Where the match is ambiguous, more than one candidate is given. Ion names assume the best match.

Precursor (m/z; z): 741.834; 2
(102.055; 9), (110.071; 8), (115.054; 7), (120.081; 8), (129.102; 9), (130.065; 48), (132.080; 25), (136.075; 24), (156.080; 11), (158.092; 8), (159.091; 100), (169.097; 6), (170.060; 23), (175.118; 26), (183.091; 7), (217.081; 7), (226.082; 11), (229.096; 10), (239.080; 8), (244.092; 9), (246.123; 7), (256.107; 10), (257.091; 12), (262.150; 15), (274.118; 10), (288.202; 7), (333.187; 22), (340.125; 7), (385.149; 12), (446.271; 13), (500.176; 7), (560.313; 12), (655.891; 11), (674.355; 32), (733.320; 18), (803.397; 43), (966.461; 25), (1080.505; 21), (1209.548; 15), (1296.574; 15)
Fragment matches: [(175.118, "y1+ +R"), (262.150, "y2+ +S"), (333.187, "y3+ +A"), (446.271, "y4+ +L"), (560.313, "y5+ +N"), (674.355, "y6+ +N"), (803.397, "y7+ +E"), (966.461, "y8+ +Y"), (1080.505, "y9+ +N"), (1209.548, "y10+ +E"), (1296.574, "y11+ +S"), (274.118, "b2+ +WS"), (158.092, "y1-NH3+"), (256.107, "b2-H2O+"), (385.149, "b3-H2O+"), (500.176, "b4-NH3+"), (246.123, "a2+"), (733.320, "precursor-NH3++"), (217.081, "internal-SE"), (226.082, "internal-EN-H2O"), (244.092, "internal-EN"), (102.055, "immonium E"), (136.075, "immonium Y"), (159.091, "immonium W")]
Best candidate: WSENYENNLASR
Est. probability: 0.99
PTMs: none
Chemical formula: C63H91N19O23
Calculated mass: 1481.6535 Da
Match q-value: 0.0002
Protein match: Choline O-acetyltransferase (bma-cha-1, A0A0H5SEW5)
Organism: Brugia malayi
Neutral mass: 1481.653 Da

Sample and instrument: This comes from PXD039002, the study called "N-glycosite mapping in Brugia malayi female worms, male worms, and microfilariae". Organism: Brugia malayi. The sample: material: microfilariae; time: microfilariae; treatment: PNGase F deglycosylation in 18O water; extract: total tryptic peptides (no enrichment). Enzymatic digestion was performed using trypsin. Spectra were acquired by HCD fragmentation; the instrument was Q Exactive.